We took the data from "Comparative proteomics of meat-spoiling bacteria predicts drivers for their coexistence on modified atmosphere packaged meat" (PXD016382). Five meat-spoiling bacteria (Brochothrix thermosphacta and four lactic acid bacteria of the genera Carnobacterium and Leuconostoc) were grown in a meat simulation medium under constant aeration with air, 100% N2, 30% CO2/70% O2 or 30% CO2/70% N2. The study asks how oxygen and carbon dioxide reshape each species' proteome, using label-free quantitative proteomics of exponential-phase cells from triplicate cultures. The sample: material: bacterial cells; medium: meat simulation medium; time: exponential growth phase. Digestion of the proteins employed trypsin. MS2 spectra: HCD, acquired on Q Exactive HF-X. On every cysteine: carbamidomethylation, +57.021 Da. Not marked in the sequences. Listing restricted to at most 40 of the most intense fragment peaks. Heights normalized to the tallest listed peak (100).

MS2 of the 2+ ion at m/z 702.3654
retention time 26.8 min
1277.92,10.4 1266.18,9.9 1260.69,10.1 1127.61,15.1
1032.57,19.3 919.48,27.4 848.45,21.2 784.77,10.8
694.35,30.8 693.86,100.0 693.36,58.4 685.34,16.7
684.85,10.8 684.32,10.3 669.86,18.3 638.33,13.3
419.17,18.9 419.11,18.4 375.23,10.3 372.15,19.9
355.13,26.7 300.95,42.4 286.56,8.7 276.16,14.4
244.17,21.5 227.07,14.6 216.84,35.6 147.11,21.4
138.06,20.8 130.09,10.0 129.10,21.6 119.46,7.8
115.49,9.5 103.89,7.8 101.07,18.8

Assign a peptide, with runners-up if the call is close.
QDQLATKEDVEK (confident)

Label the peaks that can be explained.
147.11 → y1
276.16 → y2
375.23 → y3
848.45 → y7
919.48 → y8
1032.57 → y9
638.33 → y11++
372.15 → b3
129.10 → y1-H2O
130.09 → y1-NH3
227.07 → b2-NH3
355.13 → b3-NH3
101.07 → a1
693.36 → prec-H2O++
693.86 → prec-NH3++

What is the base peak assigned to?
m/z 693.86 = prec-NH3++; the whole peptide after loss of ammonia.

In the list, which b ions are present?
b3.